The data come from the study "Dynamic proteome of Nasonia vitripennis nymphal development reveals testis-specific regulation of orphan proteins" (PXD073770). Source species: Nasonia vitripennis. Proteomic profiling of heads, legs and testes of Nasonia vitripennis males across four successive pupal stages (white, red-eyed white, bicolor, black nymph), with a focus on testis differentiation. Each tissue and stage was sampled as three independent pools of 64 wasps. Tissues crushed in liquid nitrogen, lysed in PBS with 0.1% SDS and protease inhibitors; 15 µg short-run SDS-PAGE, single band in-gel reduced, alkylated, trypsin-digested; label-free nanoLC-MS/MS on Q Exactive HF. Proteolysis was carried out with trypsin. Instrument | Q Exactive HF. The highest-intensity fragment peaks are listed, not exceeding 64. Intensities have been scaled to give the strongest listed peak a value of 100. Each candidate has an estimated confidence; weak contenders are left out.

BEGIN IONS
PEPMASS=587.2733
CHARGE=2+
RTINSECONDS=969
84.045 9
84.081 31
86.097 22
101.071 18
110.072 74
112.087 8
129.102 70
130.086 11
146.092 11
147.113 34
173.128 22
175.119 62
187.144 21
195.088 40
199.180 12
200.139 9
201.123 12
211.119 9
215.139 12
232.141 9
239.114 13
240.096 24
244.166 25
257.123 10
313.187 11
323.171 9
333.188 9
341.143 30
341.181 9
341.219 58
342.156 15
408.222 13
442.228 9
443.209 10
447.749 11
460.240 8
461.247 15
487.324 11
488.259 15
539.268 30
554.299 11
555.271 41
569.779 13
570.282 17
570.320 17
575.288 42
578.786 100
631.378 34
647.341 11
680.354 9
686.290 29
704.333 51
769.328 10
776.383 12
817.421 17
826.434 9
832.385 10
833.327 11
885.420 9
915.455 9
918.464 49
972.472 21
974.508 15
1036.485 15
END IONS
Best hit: HGFTQDM(ox)PPK
Assignment confidence: 0.99
Modifications: oxidation on M7 | Error: +3.1 ppm | Bond coverage: 8 of 9 | From protein: NADH dehydrogenase [ubiquinone] 1 alpha subcomplex subunit 13 (100113536, A0A7M6W8F6) | Organism: Nasonia vitripennis | Precursor neutral mass: 1172.532 Da
Fragment ions:
- immonium Q-NH3, 84.045
- immonium K-NH3, 84.081
- immonium Q, 101.071
- immonium H, 110.072
- y1-H2O, 129.102
- y1-NH3, 130.086
- y1, 147.113
- b2, 195.088
- y2, 244.166
- y3, 341.219
- b3, 342.156
- b4, 443.209
- y4, 488.259
- prec-CH4SO^2, 555.271
- b6, 686.290
- b7-CH4SO, 769.328
- y7, 832.385
- b7, 833.327
- y8-CH4SO, 915.455
- y9, 1036.485
Apparently also in the isolation window: QQTLENGATGR, charge 2, m/z 587.79; its peaks: y1 175.119, y2 232.141, b2 257.123, y3 333.188, y5 461.247, y6 575.288, y7 704.333, y8 817.421, y9 918.464